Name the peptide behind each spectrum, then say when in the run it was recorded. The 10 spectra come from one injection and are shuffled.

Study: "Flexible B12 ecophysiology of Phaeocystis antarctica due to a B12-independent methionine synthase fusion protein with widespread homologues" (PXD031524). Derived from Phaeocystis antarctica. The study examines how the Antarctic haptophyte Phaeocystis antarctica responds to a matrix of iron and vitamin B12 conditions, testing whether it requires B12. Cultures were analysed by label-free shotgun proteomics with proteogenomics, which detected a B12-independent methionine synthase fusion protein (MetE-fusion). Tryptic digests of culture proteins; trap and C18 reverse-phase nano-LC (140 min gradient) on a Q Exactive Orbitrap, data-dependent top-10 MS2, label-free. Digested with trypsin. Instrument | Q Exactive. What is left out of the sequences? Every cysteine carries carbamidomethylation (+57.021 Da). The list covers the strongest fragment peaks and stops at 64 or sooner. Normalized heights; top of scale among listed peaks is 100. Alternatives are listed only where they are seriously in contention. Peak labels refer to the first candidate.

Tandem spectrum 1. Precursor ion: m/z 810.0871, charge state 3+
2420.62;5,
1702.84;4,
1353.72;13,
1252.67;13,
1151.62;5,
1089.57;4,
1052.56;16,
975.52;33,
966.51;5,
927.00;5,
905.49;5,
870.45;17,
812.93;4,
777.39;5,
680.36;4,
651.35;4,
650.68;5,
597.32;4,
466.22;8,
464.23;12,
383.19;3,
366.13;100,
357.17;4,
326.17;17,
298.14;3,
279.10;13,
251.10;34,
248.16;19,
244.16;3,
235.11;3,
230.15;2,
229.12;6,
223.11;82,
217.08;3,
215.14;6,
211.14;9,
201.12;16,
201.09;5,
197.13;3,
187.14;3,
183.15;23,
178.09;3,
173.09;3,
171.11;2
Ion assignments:
- 248.16: y2 +TK
- 464.23: y4 +TD
- 777.39: y7 +DVV
- 905.49: y8 +K
- 1052.56: y9 +F
- 1151.62: y10 +V
- 1252.67: y11 +T
- 1353.72: y12 +T
- 812.93: y15^2 +GTL
- 870.45: y16^2 +D
- 927.00: y17^2 +I
- 975.52: y18^2 +P
- 1089.57: y20^2 +DL
- 251.10: b2 +SY
- 366.13: b3 +D
- 230.15: y2-18
- 173.09: y3-18^2
- 966.51: y18-18^2
- 223.11: a2
- 183.15: int(LP-28)
- 187.14: int(TL-28)
- 197.13: int(TL-18)
- 201.12: int(TV)
- 211.14: int(LP)
- 215.14: int(TL)
- 217.08: int(TD)
- 229.12: int(DL)
- 279.10: int(YD)
- 326.17: int(DLP)
- 383.19: int(PIDG)
- 597.32: int(PIDGTL)
Proposed sequence: SYDLPIDGTLTTVFKDVVTDTK (99%)
Elution time: 112.8 minutes

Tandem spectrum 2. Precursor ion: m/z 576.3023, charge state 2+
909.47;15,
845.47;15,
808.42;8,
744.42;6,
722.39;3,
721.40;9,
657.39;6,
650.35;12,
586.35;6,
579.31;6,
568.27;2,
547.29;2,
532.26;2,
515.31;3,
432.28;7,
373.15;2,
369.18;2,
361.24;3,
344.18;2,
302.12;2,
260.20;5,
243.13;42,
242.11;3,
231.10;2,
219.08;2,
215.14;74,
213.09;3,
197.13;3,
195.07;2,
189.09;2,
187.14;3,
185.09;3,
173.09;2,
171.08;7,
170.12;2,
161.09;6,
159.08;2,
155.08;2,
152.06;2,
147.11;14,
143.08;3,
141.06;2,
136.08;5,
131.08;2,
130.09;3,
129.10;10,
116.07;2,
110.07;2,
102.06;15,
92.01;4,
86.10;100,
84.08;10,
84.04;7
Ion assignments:
- 147.11: y1 +K
- 260.20: y2 +I
- 361.24: y3 +T
- 432.28: y4 +A
- 579.31: y5 +M(ox)
- 650.35: y6 +A
- 721.40: y7 +A
- 808.42: y8 +S
- 909.47: y9 +T
- 243.13: b2 +LE
- 344.18: b3 +T
- 129.10: y1-18
- 130.09: y1-17
- 657.39: y7-64
- 744.42: y8-64
- 845.47: y9-64
- 215.14: a2
- 131.08: int(SA-28)
- 141.06: int(SA-18)
- 143.08: int(AA)
- 155.08: int(AT-18)
- 159.08: int(SA)
- 161.09: int(TS-28)
- 171.08: int(TS-18)
- 173.09: int(AT)
- 189.09: int(TS)
- 213.09: int(ET-18)
- 219.08: int(AM(ox))
- 231.10: int(ET)
- 84.04: imm. E-18
- 84.08: imm. K-17
- 86.10: imm. L/I
- 102.06: imm. E
Proposed sequence: LETSAAM(ox)ATIK (99%)
Elution time: 27.0 minutes

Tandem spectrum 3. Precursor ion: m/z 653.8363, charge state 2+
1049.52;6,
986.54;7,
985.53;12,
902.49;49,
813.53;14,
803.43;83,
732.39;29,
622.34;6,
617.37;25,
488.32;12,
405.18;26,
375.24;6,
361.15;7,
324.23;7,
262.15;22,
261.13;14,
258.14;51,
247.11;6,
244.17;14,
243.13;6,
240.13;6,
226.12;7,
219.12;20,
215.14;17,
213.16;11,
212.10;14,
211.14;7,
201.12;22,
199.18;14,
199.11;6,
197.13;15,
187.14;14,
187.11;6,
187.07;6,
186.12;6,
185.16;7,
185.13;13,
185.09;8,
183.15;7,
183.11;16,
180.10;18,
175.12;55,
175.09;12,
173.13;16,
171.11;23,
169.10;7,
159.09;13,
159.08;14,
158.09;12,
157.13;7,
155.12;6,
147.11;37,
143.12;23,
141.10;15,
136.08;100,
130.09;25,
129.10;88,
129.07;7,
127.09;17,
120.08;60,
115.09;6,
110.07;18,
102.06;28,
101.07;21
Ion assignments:
- 175.12: y1 +R
- 262.15: y2 +S
- 375.24: y3 +I
- 488.32: y4 +I
- 617.37: y5 +E
- 732.39: y6 +D
- 803.43: y7 +A
- 902.49: y8 +V
- 1049.52: y9 +M(ox)
- 258.14: b3 +SGL
- 405.18: b4 +M(ox)
- 158.09: y1-17
- 985.53: y9-64
- 240.13: b3-18
- 102.06: imm. E
Proposed sequence: SGLM(ox)VADEIISR (99%)
Elution time: 65.1 minutes

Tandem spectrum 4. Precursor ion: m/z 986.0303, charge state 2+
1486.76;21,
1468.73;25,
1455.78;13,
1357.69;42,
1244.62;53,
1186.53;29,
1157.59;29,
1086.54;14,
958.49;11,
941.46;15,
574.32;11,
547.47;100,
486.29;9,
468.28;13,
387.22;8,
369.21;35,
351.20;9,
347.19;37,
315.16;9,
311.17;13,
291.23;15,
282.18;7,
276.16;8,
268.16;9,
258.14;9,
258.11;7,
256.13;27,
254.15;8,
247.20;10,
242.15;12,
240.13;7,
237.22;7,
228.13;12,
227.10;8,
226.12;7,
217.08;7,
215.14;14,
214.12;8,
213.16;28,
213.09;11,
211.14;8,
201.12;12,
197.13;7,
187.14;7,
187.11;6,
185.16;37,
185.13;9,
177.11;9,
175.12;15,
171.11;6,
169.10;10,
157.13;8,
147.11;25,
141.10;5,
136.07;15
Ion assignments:
- 147.11: y1 +K
- 276.16: y2 +E
- 347.19: y3 +A
- 574.32: y5 +NL
- 958.49: y8 +QQQ
- 1086.54: y9 +Q
- 1157.59: y10 +A
- 1244.62: y11 +S
- 1357.69: y12 +L
- 213.16: b2 +VI
- 387.22: b4 +SS
- 486.29: b5 +V
- 258.14: y2-18
- 941.46: y8-17
- 1468.73: y13-17
- 282.18: b3-18
- 369.21: b4-18
- 468.28: b5-18
- 185.16: a2
- 157.13: int(LA-28)
- 169.10: int(SV-18)
- 185.13: int(LA)
- 187.11: int(SV)
- 201.12: int(IS)
- 228.13: int(VQ)
- 242.15: int(QL)
- 315.16: int(SVQ)
Proposed sequence: VISSVQLSAQQQQNLAEK (99%)
Elution time: 115.6 minutes

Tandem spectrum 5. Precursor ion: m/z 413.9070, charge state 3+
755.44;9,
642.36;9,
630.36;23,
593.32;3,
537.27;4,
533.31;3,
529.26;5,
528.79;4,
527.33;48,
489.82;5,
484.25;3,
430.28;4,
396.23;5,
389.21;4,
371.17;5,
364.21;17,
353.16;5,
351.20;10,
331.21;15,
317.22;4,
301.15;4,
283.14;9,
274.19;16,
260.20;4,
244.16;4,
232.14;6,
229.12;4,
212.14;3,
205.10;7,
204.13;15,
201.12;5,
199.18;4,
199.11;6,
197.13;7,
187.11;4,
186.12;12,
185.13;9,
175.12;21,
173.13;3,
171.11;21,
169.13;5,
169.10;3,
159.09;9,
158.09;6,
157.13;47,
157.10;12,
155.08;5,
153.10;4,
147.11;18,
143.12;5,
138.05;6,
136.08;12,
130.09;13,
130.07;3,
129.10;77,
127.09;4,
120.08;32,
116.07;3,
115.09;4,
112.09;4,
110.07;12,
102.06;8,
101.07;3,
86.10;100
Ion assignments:
- 175.12: y1 +R
- 232.14: y2 +G
- 331.21: y3 +V
- 430.28: y4 +V
- 527.33: y5 +P
- 642.36: y6 +D
- 755.44: y7 +L
- 185.13: b2 +AL
- 158.09: y1-17
- 157.13: a2
- 301.15: int(DGK)
- 86.10: imm. L/I
- 112.09: imm. R-17
Proposed sequence: ALDGKLDPVVGR (99%)
Elution time: 41.9 minutes

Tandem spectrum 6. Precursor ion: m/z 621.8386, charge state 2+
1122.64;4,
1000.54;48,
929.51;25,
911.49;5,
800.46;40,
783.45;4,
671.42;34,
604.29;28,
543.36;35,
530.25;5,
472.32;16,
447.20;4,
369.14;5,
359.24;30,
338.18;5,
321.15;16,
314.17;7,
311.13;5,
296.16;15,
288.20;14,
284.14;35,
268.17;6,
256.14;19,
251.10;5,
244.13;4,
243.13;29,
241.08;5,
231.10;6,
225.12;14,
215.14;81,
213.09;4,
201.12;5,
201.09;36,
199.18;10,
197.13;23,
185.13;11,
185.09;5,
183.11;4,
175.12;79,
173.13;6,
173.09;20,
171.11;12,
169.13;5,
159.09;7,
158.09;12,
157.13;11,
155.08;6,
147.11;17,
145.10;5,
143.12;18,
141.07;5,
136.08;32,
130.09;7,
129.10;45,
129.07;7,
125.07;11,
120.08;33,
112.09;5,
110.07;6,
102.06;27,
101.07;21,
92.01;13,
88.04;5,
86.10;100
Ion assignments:
- 175.12: y1 +R
- 288.20: y2 +L
- 359.24: y3 +A
- 472.32: y4 +L
- 543.36: y5 +A
- 671.42: y6 +Q
- 800.46: y7 +E
- 929.51: y8 +E
- 1000.54: y9 +A
- 243.13: b2 +EL
- 314.17: b3 +A
- 158.09: y1-17
- 783.45: y7-17
- 911.49: y8-18
- 225.12: b2-18
- 296.16: b3-18
- 102.06: a1
- 215.14: a2
- 157.13: int(LA-28)
- 173.09: int(AE-28)
- 185.13: int(LA)
- 201.09: int(AE)
- 86.10: imm. L/I
- 101.07: imm. Q
- 112.09: imm. R-17
Proposed sequence: ELAEEQALALR (99%)
Elution time: 53.2 minutes

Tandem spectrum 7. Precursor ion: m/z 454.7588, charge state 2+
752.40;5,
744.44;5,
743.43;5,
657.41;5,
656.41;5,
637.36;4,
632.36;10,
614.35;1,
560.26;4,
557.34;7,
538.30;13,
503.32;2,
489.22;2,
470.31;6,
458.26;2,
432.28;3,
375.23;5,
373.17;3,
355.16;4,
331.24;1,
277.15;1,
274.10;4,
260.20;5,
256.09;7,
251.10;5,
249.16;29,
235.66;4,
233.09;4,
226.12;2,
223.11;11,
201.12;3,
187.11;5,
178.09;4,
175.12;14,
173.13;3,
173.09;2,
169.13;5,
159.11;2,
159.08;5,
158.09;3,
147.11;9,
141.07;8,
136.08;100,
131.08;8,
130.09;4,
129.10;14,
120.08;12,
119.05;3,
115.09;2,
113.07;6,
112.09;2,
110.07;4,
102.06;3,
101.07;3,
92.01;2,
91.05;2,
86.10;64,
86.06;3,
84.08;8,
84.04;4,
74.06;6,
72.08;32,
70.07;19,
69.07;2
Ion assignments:
- 147.11: y1 +K
- 260.20: y2 +L
- 331.24: y3 +A
- 432.28: y4 +T
- 503.32: y5 +A
- 632.36: y6 +E
- 277.15: b2 +YI
- 129.10: y1-18
- 130.09: y1-17
- 614.35: y6-18
- 249.16: a2
- 173.09: int(AT)
- 74.06: imm. T
- 84.04: imm. E-18
- 84.08: imm. K-17
- 86.10: imm. L/I
- 102.06: imm. E
- 136.08: imm. Y
Proposed sequence: YIEATALK (99%)
Probably mixed in: GTDVYSLR (2+, m/z 455.74): b2 159.08, y1 175.12, b3 274.10, b4 373.17, y3 375.23, y4 538.30, y5 637.36, y6 752.40
Elution time: 31.6 minutes

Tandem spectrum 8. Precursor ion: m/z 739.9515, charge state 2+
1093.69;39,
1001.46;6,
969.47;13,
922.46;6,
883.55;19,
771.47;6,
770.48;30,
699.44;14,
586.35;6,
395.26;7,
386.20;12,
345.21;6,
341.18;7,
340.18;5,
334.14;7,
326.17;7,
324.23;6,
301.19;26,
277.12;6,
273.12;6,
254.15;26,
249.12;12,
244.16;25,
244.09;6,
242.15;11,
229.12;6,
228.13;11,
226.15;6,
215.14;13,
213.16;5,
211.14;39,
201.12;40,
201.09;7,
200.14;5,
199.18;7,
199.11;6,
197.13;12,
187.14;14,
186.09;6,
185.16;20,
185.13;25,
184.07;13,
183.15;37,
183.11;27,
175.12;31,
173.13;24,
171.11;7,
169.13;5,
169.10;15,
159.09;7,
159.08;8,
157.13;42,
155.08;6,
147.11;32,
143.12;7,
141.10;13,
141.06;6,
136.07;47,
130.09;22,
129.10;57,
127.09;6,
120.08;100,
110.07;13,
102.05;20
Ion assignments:
- 147.11: y1 +K
- 244.16: y2 +P
- 345.21: y3 +T
- 586.35: y5 +IQ
- 699.44: y6 +I
- 770.48: y7 +A
- 883.55: y8 +L
- 1093.69: y10 +PL
- 201.12: b2 +LS
- 386.20: b4 +AN
- 129.10: y1-18
- 130.09: y1-17
- 226.15: y2-18
- 183.11: b2-18
- 254.15: b3-18
- 173.13: a2
- 273.12: int(SAN)
- 324.23: int(PLL)
- 395.26: int(PLLA)
Proposed sequence: LSANPLLAIIQTPK (99%)
Elution time: 101.0 minutes

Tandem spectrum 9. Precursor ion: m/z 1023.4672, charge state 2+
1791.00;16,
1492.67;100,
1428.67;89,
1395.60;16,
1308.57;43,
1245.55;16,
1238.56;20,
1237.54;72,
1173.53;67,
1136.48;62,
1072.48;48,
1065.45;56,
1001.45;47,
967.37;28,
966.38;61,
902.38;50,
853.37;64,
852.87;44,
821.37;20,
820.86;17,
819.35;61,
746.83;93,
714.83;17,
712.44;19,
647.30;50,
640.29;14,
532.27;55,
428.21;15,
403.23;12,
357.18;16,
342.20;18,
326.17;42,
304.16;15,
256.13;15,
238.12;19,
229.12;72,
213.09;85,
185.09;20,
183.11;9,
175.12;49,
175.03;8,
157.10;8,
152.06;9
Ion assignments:
- 175.12: y1 +R
- 304.16: y2 +E
- 403.23: y3 +V
- 532.27: y4 +E
- 647.30: y5 +D
- 819.35: y7 +GD
- 966.38: y8 +M(ox)
- 1065.45: y9 +V
- 1136.48: y10 +A
- 1237.54: y11 +T
- 1308.57: y12 +A
- 1395.60: y13 +S
- 1492.67: y14 +P
- 746.83: y14^2
- 852.87: y16^2 +PD
- 229.12: b2 +LD
- 342.20: b3 +L
- 902.38: y8-64
- 1001.45: y9-64
- 1072.48: y10-64
- 1428.67: y14-64
- 714.83: y14-64^2
- 157.10: int(PS-28)
- 185.09: int(PS)
- 213.09: int(PD)
- 238.12: int(PSA-18)
- 256.13: int(PSA)
- 326.17: int(DLP)
- 357.18: int(PSAT)
- 428.21: int(PSATA)
- 853.37: y16^2 isotope
Proposed sequence: LDLPDPSATAVM(ox)GDDEVER (99%)
Elution time: 61.1 minutes

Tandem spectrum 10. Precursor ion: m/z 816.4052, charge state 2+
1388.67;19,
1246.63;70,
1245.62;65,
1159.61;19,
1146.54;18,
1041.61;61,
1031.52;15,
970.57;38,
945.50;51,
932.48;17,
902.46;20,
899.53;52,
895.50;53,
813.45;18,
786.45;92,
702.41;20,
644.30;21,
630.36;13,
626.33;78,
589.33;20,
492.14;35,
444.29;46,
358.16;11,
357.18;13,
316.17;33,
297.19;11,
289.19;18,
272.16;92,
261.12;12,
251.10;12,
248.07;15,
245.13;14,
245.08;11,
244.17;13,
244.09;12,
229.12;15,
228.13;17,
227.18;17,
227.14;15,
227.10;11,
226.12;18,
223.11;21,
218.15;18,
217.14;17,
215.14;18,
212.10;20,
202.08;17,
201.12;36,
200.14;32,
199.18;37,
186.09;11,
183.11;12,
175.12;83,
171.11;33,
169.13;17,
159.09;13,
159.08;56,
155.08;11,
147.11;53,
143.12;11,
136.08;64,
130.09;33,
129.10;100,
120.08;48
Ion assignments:
- 175.12: y1 +R
- 444.29: y4 +GIV
- 630.36: y6 +AD
- 786.45: y8 +GV
- 899.53: y9 +I
- 970.57: y10 +A
- 1041.61: y11 +A
- 248.07: b2 +SC
- 492.14: b4 +DE
- 228.13: int(GVA)
- 244.09: int(ADG)
- 357.18: int(ADGI)
Proposed sequence: SCDEVAAIGVADGIVR (99%)
Elution time: 71.2 minutes